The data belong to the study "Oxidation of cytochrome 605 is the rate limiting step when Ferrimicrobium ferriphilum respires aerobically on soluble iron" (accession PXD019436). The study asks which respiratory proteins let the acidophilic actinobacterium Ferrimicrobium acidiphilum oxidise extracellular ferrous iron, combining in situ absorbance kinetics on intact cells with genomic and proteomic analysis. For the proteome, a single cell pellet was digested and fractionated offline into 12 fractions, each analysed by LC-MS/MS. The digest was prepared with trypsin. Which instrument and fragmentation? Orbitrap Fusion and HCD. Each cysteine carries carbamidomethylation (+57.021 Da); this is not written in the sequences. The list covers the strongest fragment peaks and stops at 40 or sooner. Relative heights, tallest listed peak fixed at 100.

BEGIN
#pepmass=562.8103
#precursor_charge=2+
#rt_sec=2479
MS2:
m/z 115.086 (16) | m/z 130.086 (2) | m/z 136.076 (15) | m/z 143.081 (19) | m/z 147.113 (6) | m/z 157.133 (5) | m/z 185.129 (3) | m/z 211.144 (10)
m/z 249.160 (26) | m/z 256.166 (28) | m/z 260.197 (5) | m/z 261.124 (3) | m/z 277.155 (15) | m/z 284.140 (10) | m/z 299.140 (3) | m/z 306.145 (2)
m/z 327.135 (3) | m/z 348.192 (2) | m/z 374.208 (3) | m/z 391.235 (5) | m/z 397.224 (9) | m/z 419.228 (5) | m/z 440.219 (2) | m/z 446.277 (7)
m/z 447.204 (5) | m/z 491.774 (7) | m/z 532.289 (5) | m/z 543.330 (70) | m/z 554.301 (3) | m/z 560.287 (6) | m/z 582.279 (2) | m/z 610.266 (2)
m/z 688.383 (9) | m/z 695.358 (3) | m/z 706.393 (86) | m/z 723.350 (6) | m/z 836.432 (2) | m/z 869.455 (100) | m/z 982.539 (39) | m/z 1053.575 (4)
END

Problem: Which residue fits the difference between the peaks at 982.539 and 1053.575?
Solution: The residue matching the gap of 71.036 is alanine (A), residue mass 71.037.

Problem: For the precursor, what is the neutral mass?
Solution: 1123.606 Da [(m/z − 1.00728) × 2].

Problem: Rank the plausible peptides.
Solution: AALYYPWIK (99%)

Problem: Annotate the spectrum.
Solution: 115.086 is a2, 130.086 is y1-NH3, 136.076 is imm. Y, 143.081 is b2, 147.113 is y1, 157.133 is int. AL-CO, 185.129 is int. AL, 249.160 is int. LY-CO, 256.166 is b3, 260.197 is y2, 261.124 is int. YP, 277.155 is int. LY, 284.140 is int. PW, 299.140 is int. YY-CO, 327.135 is int. YY, 348.192 is int. ALY, 391.235 is a4, 397.224 is int. PWI, 419.228 is b4, 440.219 is int. LYY, 446.277 is y3, 447.204 is int. YPW, 491.774 is y7++, 543.330 is y4, 554.301 is prec-NH3++, 560.287 is int. YPWI, 610.266 is int. YYPW, 706.393 is y5, 869.455 is y6, 982.539 is y7, 1053.575 is y8